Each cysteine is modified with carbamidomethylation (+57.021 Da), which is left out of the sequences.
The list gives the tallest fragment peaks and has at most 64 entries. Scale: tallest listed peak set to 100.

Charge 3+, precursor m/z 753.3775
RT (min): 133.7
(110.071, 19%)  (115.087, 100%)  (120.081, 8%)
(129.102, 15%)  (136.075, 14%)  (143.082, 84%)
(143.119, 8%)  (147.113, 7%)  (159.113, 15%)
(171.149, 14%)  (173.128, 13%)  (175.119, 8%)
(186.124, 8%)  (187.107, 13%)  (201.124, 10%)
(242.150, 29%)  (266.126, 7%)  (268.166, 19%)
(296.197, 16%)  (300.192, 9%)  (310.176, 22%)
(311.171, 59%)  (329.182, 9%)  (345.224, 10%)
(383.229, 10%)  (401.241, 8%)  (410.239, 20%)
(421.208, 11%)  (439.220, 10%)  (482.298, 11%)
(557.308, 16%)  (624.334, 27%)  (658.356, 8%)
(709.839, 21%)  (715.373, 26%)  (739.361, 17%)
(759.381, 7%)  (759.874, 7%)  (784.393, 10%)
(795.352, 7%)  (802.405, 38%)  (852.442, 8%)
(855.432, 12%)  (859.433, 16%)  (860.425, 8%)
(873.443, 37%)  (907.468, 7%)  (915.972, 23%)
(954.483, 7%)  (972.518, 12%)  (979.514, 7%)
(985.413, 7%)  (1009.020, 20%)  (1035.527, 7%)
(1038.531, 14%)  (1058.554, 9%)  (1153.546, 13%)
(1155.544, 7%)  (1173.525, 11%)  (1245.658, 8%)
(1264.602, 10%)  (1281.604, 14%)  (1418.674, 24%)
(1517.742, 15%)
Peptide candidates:
  GSLDDTEADVLGLVASGTPDVAR, probability 90%
PTMs: none
Theoretical neutral mass: 2257.1074 Da
Precursor error: +1.5 ppm
Explained intensity: 18%
Bonds covered: 9 of 22
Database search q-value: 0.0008
From protein: Glutathione hydrolase 6 (GGT6, Q6P531)
Protein's organism: Homo sapiens
Observed mass: 2257.111 Da
Ion assignments:
- 175.119: y1
- 345.224: y3
- 557.308: y5
- 658.356: y6
- 715.373: y7
- 784.393: y8-H2O
- 802.405: y8
- 855.432: y9-H2O
- 873.443: y9
- 972.518: y10
- 985.413: b10-H2O
- 1173.525: b12

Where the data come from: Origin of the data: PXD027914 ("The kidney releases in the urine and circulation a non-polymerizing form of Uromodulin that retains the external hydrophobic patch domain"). In terms of species, the sample is from Homo sapiens. The protease used was trypsin. Fragmentation was done with HCD.